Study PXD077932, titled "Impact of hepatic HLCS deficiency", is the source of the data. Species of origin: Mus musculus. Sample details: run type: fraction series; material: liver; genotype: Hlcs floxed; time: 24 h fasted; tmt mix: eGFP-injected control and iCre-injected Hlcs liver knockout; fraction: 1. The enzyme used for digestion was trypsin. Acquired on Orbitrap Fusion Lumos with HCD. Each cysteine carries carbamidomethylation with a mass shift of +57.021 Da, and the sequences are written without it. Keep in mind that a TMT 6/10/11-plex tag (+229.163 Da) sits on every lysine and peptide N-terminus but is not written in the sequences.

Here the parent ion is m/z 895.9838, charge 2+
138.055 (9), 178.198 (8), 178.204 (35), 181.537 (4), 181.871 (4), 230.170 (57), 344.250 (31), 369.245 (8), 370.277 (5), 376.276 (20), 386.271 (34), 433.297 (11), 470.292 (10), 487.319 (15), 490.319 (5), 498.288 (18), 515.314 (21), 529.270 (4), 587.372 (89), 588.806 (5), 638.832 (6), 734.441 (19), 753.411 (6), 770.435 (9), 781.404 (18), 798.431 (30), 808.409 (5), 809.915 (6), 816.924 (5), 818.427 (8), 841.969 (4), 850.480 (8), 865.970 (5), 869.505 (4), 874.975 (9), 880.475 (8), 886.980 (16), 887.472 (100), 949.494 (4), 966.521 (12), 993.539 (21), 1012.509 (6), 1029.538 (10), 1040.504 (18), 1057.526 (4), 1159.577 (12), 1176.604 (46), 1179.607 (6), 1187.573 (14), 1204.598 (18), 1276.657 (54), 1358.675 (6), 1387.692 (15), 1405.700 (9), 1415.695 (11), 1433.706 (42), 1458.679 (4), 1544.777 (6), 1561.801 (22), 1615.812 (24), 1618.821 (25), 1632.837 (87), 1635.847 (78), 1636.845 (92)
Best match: REPGEVCFPGGK (0.99)
Formula: C73[13C]8H129N19[15N]2O22S
Calculated monoisotopic mass: 1789.9551 Da
Cleavages seen: 9 of 11
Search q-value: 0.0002
Protein: Peroxisomal coenzyme A diphosphatase NUDT7 (Nudt7, Q99P30)
Species: Mus musculus
Order taken from the database: G4-E5, V6-C7
Matched peaks: {"parent-NH3^2": 887.472, "y4": 587.372, "whole tag": 230.170, "y10": 1276.657, "a8": 1176.604, "b1": 386.271, "b5": 798.431, "b2": 515.314, "y7": 993.539, "y1": 376.276, "y5": 734.441, "b5-NH3": 781.404, "b7-NH3": 1040.504, "b2-NH3": 498.288, "b8": 1204.598, "parent-H2O^2": 886.980, "y11-H2O": 1387.692, "a2": 487.319, "b8-NH3": 1187.573, "y2": 433.297, "b11": 1415.695, "a7": 1029.538, "y11": 1405.700, "a5": 770.435, "b6-NH3": 880.475, "b10": 1358.675, "y9": 1179.607, "y10^2": 638.832, "y3": 490.319, "b7": 1057.526, "b7^2": 529.270}